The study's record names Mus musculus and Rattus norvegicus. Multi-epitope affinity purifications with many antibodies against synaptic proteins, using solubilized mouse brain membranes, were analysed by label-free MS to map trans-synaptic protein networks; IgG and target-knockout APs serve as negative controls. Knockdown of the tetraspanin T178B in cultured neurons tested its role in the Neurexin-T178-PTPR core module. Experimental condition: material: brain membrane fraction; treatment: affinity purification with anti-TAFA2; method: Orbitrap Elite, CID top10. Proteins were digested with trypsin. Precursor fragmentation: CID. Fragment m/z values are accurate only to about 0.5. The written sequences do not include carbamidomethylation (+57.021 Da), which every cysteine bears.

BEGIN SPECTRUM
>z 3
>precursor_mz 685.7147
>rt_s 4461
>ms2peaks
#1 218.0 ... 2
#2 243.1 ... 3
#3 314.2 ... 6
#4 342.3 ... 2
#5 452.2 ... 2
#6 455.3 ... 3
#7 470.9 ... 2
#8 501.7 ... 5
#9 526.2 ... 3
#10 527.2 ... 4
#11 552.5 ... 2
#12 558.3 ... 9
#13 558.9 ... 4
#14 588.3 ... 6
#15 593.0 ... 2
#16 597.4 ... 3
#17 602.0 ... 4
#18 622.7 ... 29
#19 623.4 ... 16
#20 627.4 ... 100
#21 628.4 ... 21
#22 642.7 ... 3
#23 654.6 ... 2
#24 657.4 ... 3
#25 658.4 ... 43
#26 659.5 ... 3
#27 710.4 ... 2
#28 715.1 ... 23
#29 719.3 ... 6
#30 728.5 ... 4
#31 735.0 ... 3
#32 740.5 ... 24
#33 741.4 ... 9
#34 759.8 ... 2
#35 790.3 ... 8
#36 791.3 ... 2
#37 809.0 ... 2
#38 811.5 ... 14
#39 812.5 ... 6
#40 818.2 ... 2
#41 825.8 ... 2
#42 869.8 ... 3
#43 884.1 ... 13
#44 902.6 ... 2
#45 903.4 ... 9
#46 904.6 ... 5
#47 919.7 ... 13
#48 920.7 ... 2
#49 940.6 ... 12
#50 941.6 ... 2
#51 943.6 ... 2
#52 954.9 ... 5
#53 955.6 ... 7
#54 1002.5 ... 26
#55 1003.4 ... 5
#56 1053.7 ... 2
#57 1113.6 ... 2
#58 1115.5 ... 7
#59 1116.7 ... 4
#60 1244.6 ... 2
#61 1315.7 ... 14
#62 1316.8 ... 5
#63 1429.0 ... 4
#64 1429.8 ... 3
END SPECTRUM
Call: YGD(-h2o)AAKMALVLEALPQIAAK - moderate
Measured neutral mass: 2054.122 Da
Explained peaks:
- y2, 218.0
- y6^2, 314.2
- b9^2, 452.2
- y9^2, 470.9
- b10^2, 501.7
- b11^2, 558.3
- b6, 588.3
- b12^2, 622.7
- y6, 627.4
- y6 iso1, 628.4
- b13^2, 658.4
- b14^2, 715.1
- b7, 719.3
- y7, 740.5
- y7 iso1, 741.4
- b8, 790.3
- b8 iso1, 791.3
- y8, 811.5
- y8 iso1, 812.5
- b17^2, 884.1
- b9, 903.4
- b9 iso1, 904.6
- b18^2, 919.7
- y9, 940.6
- y9 iso1, 941.6
- b19^2, 954.9
- b10, 1002.5
- b10 iso1, 1003.4
- y10, 1053.7
- b11, 1115.5
- b11 iso1, 1116.7
- b12, 1244.6
- b13, 1315.7
- b13 iso1, 1316.8